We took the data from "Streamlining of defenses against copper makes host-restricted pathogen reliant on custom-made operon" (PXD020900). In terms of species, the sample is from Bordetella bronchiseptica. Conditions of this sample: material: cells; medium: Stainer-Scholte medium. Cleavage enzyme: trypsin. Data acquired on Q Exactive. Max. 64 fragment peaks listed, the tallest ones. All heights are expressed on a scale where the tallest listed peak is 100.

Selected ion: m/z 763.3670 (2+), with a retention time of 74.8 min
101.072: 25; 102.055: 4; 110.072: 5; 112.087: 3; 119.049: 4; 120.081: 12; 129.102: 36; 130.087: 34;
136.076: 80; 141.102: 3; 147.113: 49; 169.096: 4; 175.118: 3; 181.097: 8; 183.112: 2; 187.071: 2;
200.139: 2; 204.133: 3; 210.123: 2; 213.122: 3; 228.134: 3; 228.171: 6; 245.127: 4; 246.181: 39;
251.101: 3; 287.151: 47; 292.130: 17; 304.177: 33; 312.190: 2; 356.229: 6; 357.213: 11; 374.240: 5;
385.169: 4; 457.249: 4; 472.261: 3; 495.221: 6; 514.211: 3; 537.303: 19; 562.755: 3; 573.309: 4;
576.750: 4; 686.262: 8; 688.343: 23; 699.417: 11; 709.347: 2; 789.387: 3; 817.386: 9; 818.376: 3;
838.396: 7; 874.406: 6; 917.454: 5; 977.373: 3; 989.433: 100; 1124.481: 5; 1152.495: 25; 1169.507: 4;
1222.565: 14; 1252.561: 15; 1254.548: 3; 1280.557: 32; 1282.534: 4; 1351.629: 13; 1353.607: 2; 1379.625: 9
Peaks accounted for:
mz,ion
147.113,y1 +K
246.181,y2 +V
374.240,y3 +Q
537.303,y4 +Y
709.347,y6 +GD
838.396,y7 +E
1222.565,y11
304.177,b2 +FR
573.309,b5 +PAT
688.343,b6 +D
817.386,b7 +E
874.406,b8 +G
989.433,b9 +D
495.221,b9^2
1152.495,b10 +Y
576.750,b10^2
1280.557,b11 +Q
1379.625,b12 +V
129.102,y1-H2O
130.087,y1-NH3
228.171,y2-H2O
356.229,y3-H2O
357.213,y3-NH3
287.151,b2-NH3
789.387,a7
1252.561,a11
1351.629,a12
141.102,internal-PA-CO
169.096,internal-PA
187.071,internal-EG
200.139,internal-QV-CO
228.134,internal-QV
292.130,internal-YQ
385.169,internal-PATD
514.211,internal-PATDE
101.072,immonium Q
102.055,immonium E
112.087,immonium R-NH3
120.081,immonium F
136.076,immonium Y
Peptide matches: {"FRPATDEGDYQVK": 0.99}
Formula: C67H100N18O23
Backbone bonds with an ion: 9 of 12